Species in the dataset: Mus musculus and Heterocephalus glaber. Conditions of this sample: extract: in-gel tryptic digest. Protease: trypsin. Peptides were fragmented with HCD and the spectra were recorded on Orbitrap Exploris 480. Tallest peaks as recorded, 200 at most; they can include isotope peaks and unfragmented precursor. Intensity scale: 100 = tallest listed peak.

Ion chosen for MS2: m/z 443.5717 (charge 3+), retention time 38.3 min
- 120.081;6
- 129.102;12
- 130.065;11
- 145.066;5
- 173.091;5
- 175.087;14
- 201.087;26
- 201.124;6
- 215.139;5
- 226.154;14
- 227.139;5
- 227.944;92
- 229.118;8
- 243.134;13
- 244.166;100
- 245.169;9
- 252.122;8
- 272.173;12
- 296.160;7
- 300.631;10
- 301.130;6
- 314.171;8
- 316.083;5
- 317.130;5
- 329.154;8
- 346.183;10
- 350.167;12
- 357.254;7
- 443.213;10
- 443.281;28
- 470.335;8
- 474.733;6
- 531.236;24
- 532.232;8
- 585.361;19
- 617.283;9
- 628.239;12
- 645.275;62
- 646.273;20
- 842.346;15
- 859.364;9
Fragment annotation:
129.102,y1-18
201.124,internal DL-28
226.154,y2-18
227.139,y2-17
229.118,internal DL
244.166,y2
245.169,y2 13C
329.154,b3
357.254,y3
470.335,y4
531.236,b4
585.361,y5
617.283,a5
628.239,b5-17
645.275,b5
646.273,b5 13C
842.346,b7-17
859.364,b7
Top hit: GRDW(ox)NVDLIPK
Confidence: 0.90
PTMs: oxidation on W4
Chemical formula: C59H93N17O18
Error: +3.6 ppm
Intensity explained: 52%
Cleavages seen: 7 of 10
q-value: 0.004
Neutral mass: 1327.693 Da
Stretches of unproven order: G1-D3, P10-K11